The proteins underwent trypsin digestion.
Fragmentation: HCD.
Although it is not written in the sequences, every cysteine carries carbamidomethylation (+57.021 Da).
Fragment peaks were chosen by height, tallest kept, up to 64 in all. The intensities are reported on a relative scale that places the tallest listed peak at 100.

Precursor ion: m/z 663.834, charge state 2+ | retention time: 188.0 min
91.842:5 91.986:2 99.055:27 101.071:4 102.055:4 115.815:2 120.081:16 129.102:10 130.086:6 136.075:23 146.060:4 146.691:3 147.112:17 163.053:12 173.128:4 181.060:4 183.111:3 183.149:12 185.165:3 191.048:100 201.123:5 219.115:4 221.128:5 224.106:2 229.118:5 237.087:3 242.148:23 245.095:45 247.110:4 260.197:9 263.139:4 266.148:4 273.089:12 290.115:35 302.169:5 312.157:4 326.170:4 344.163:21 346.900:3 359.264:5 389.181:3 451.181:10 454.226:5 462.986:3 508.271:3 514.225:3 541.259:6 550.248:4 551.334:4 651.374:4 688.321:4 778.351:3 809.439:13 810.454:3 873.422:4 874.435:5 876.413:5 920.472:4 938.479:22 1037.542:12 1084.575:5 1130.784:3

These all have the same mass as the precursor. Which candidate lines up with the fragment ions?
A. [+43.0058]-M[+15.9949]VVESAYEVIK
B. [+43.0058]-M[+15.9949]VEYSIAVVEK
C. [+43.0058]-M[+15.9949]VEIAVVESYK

[+43.0058]-M[+15.9949]VVESAYEVIK, candidate A.

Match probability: 99%
Peak assignments:
102.055  Imm-E
129.102  y1-H2O
130.086  y1-NH3
136.075  Imm-Y
147.112  y1
163.053  a1
191.048  b1
201.123  int. VE-CO
229.118  int. VE
260.197  y2
290.115  b2
359.264  y3
389.181  b3
451.181  int. ESAY
454.226  b4-CH4SO
541.259  b5-CH4SO
651.374  y5
809.439  y7
920.472  y8-H2O
938.479  y8
1037.542  y9